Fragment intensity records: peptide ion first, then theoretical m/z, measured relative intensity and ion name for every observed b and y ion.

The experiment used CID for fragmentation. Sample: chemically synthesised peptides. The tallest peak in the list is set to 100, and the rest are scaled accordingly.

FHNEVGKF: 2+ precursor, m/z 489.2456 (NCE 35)
166.086 19 y1
285.135 86 b2
294.181 9 y2
314.148 2 b5 2+
342.659 4 b6 2+
347.182 4 y6 2+
351.203 18 y3
399.178 11 b3
406.706 27 b7 2+
415.711 95 y7 2+
450.271 23 y4
528.220 25 b4
579.314 9 y5
627.289 48 b5
684.310 48 b6
693.357 100 y6
812.405 24 b7
830.416 4 y7

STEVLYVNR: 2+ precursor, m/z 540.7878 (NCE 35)
175.119 5 y1
189.087 6 b2
289.162 20 y2
318.130 14 b3
382.227 2 y6 2+
388.230 45 y3
417.198 34 b4
446.748 13 y7 2+
497.272 4 y8 2+
530.282 54 b5
551.294 100 y4
664.378 63 y5
693.345 22 b6
763.446 23 y6
792.414 12 b7
892.489 21 y7
906.457 5 b8

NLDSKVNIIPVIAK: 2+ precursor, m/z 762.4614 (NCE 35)
218.150 2 y2
331.234 8 y3
430.302 3 y4
527.355 100 y5
547.868 3 y10 2+
558.288 11 b5
591.384 7 y11 2+
597.348 3 b11 2+
640.439 56 y6
648.898 55 y12 2+
653.890 2 b12 2+
657.357 39 b6
689.409 3 b13 2+
705.440 27 y13 2+
753.523 38 y7
771.400 4 b7
867.566 86 y8
884.484 26 b8
966.635 53 y9
997.568 63 b9
1094.730 1 y10
1181.762 4 y11
1193.689 8 b11
1306.773 10 b12
1377.810 5 b13